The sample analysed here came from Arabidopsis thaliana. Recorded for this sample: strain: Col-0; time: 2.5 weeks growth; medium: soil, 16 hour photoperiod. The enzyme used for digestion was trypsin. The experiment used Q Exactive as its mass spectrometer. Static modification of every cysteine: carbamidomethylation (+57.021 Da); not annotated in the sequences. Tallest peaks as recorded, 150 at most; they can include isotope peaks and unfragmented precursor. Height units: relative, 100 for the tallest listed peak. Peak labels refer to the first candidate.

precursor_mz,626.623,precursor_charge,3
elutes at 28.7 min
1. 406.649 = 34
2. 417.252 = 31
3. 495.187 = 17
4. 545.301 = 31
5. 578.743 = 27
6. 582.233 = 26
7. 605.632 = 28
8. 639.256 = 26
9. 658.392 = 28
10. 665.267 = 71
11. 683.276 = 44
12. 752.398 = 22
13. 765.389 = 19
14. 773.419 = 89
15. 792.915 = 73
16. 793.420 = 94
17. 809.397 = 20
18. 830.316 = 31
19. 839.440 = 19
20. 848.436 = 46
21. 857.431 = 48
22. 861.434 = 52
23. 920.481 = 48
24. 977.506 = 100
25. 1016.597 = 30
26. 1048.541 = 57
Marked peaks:
y4: 417.252
y5: 545.301
y6: 658.392
y7: 773.419
y8: 920.481
y9: 977.506
y10: 1048.541
b5: 495.187
b6: 582.233
b7: 683.276
b8: 830.316
b7-H2O: 665.267
b8-H2O++: 406.649
Leading candidate: HGENGSTM(+15.99)AGFDIQNVGK (secure)
Mods: oxidation on M8 | Chemical formula: C77H120N24O29S | Calculated mass: 1876.8374 Da | Matched intensity: 55% | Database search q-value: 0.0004 | Precursor neutral mass: 1876.847 Da